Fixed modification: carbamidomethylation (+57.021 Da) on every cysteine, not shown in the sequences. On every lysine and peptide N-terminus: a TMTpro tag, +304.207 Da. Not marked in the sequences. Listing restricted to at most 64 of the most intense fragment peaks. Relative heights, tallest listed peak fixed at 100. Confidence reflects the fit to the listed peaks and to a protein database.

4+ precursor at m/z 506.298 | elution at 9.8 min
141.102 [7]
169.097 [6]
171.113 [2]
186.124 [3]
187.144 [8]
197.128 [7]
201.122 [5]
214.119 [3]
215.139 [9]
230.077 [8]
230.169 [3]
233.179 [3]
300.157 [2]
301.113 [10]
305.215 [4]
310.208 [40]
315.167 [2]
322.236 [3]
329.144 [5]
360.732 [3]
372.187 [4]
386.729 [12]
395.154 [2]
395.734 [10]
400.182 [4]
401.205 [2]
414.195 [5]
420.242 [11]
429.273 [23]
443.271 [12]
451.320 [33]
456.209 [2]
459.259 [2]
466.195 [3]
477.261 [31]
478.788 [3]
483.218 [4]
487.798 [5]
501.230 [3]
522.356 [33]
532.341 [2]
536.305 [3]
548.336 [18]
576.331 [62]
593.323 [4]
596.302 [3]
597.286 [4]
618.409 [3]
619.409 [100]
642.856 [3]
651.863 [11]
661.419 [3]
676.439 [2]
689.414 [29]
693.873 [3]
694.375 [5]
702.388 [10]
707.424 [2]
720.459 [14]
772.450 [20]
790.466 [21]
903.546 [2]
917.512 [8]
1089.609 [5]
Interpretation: DGVLTLAN(deam)NVTPAK, 0.95 or DGVLTLANN(deam)VTPAK, 0.05
Modified residues: deamidation on N8 | Chemical formula: C77[13C]14H154N18[15N]4O28 | Calculated monoisotopic mass: 2021.1654 Da | Intensity explained: 76% | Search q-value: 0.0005 | Protein match: Microtubule-associated protein 4 (MAP4, P27816) | Location: 561-574 | Precursor neutral mass: 2021.163 Da | Residues the ladder does not order: A7-N8, N9-V10
Peak assignments under the best match: 619.409: y3 | 576.331: b3 | 310.208: y3^2 | 451.320: y1 | 522.356: y2 | 477.261: b2 | 689.414: b4 | 790.466: b5 | 772.450: b5-18 | 548.336: a3 | 720.459: y4 | 420.242: b1 | 301.113: internal-AN(deam)N | 215.139: internal-LT | 187.144: internal-LT-28 | 230.077: internal-N(deam)N | 197.128: internal-LT-18 | 141.102: internal-PA-28 | 169.097: internal-PA | 201.122: internal-VT | 329.144: internal-N(deam)NV | 414.195: internal-LAN(deam)N | 1089.609: b8 | 400.182: internal-AN(deam)NV | 305.215: whole tag | 360.732: y4^2 | 661.419: a4 | 214.119: internal-NV | 186.124: internal-NV-28 | 401.205: internal-TLAN(deam) | 903.546: b6 | 300.157: internal-LAN(deam) | 315.167: internal-NVT

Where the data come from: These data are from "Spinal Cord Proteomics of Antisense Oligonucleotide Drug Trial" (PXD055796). Sample species: Homo sapiens. Experimental condition: run type: fraction series; material: spinal cord tissue; extract: high-pH reversed-phase peptide fraction; fraction: 87. Digest: trypsin. The fragmentation method was HCD, and the measurements were made on Orbitrap Astral.